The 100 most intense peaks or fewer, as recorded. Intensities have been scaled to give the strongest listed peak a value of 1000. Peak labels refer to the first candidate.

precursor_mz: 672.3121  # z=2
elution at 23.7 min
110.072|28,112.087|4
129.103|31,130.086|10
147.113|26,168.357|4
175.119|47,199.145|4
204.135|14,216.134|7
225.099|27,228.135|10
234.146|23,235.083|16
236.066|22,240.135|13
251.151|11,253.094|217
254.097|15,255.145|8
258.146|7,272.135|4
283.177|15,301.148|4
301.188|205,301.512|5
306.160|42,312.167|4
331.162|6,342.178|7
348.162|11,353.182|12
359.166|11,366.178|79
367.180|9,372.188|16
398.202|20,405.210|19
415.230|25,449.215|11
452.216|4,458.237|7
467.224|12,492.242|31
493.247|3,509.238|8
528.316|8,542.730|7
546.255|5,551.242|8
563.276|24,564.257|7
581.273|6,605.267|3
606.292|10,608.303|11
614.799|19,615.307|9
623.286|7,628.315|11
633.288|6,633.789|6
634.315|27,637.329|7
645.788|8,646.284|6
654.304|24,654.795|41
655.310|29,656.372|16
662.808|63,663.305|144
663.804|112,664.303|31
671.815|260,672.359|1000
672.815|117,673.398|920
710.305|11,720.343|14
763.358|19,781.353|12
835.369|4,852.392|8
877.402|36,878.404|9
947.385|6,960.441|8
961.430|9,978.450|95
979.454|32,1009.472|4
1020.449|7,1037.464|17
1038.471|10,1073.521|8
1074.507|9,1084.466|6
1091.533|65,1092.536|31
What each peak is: [(147.113, "y1"), (234.146, "y2"), (405.210, "y4"), (492.242, "y5"), (563.276, "y6"), (634.315, "y7"), (763.358, "y8"), (877.402, "y9"), (978.450, "y10"), (1091.533, "y11"), (614.799, "y12^2"), (253.094, "b2"), (366.178, "b3"), (467.224, "b4"), (581.273, "b5"), (710.305, "b6"), (781.353, "b7"), (852.392, "b8"), (129.103, "y1-H2O"), (130.086, "y1-NH3"), (216.134, "y2-H2O"), (331.162, "y3-NH3"), (546.255, "y6-NH3"), (960.441, "y10-H2O"), (961.430, "y10-NH3"), (1073.521, "y11-H2O"), (1074.507, "y11-NH3"), (606.292, "y12-NH3^2"), (235.083, "b2-H2O"), (449.215, "b4-H2O"), (225.099, "a2"), (663.305, "prec-H2O^2"), (251.151, "int(HL)"), (110.072, "immonium H"), (254.097, "b2 13C"), (367.180, "b3 13C"), (493.247, "y5 13C"), (663.804, "prec-H2O^2 13C"), (664.303, "prec-H2O^2 13C2"), (878.404, "y9 13C"), (979.454, "y10 13C"), (1092.536, "y11 13C")]
Sequence: DHLTNEAASGNSK (99%)
Mods: none
Calculated monoisotopic mass: 1342.6113 Da
Matched intensity: 29%
Bonds covered: 11 of 12
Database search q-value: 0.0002
Protein: Uveal autoantigen with coiled-coil domains and ankyrin repeats (UACA, A0A8V0Z5Q3)
Species: Gallus gallus

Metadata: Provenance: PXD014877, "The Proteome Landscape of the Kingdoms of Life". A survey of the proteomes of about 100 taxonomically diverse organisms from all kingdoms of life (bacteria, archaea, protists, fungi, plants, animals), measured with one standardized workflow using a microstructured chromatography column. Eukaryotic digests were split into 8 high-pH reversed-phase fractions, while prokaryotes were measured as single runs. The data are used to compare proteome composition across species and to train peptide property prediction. Recorded for this sample: organism: Gallus gallus; fraction: high-pH fraction 7. Proteins were subjected to digestion with trypsin. Instrument: Q Exactive, HCD.